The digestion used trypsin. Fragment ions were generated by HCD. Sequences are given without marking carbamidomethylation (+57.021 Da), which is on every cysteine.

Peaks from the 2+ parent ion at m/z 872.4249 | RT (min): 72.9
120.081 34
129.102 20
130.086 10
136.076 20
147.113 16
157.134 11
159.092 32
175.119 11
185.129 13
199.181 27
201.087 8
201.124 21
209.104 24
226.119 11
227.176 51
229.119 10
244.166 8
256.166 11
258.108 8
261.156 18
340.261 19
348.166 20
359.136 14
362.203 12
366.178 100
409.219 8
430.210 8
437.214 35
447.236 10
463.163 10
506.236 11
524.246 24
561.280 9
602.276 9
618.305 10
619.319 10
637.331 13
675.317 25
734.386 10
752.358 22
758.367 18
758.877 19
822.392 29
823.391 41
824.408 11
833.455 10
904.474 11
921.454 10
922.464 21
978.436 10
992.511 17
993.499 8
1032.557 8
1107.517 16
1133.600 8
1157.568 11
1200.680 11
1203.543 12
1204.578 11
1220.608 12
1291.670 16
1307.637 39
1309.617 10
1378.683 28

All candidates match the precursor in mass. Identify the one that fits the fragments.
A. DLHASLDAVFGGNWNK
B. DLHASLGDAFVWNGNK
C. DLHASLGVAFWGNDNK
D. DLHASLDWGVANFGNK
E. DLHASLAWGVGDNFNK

A
Series b and y, matched ions: 21 for A, 13 for B, 12 for C, 14 for D and 12 for E.

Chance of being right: 0.99
Fragment annotation:
147.113: y1 +K
261.156: y2 +N
447.236: y3 +W
561.280: y4 +N
618.305: y5 +G
675.317: y6 +G
822.392: y7 +F
921.454: y8 +V
1107.517: y10 +DA
1220.608: y11 +L
1307.637: y12 +S
1378.683: y13 +A
758.367: y14^2 +H
229.119: b2 +DL
366.178: b3 +H
437.214: b4 +A
524.246: b5 +S
637.331: b6 +L
752.358: b7 +D
823.391: b8 +A
922.464: b9 +V
129.102: y1-H2O
130.086: y1-NH3
430.210: y3-NH3
348.166: b3-H2O
506.236: b5-H2O
619.319: b6-H2O
201.124: a2
409.219: a4
209.104: internal HA
120.081: imm F
159.092: imm W